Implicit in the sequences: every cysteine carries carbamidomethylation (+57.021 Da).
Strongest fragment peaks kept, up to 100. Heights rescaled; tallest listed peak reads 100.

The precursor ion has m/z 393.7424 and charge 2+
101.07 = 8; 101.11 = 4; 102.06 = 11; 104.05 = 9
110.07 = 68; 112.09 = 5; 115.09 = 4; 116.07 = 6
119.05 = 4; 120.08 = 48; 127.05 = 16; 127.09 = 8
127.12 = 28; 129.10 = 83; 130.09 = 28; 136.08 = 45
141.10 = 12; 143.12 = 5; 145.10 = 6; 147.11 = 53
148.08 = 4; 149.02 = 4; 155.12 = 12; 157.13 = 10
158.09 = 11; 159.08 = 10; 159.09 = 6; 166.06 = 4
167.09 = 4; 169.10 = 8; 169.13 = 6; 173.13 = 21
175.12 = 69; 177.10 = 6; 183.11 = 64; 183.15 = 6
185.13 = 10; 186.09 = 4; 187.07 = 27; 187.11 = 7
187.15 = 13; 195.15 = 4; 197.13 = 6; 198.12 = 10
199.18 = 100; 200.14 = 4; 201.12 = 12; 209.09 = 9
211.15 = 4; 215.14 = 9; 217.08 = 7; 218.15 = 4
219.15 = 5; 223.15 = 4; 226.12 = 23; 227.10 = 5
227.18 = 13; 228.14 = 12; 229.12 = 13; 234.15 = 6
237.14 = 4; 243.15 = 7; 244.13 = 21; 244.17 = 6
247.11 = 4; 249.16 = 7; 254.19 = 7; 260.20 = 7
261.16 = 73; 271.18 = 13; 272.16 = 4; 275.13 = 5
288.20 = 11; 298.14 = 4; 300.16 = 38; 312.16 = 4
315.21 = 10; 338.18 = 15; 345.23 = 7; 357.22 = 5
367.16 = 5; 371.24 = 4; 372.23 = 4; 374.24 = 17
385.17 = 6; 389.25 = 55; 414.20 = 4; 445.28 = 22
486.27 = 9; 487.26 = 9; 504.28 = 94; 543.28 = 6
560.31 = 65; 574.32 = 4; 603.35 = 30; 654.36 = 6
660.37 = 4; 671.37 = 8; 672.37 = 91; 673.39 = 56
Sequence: LLDALNK
Reliability: high
Not ruled out: none
Modified residues: none
Matched intensity: 34%
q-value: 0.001
Measured neutral mass: 785.470 Da
Identified fragments: 147.11 y1 | 261.16 y2 | 374.24 y3 | 445.28 y4 | 223.15 y4^2 | 560.31 y5 | 673.39 y6 | 227.18 b2 | 129.10 y1-H2O | 130.09 y1-NH3 | 243.15 y2-H2O | 244.13 y2-NH3 | 357.22 y3-NH3 | 543.28 y5-NH3 | 199.18 a2 | 300.16 LDA internal | 414.20 DALN internal | 101.11 immonium K

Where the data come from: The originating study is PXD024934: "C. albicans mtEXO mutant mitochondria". Sampled organism(s): Candida albicans. Sample conditions: material: isolated mitochondria; extract: FASP trypsin digest. Digestion protease: trypsin. Spectra from LTQ Orbitrap Elite, fragmentation method HCD.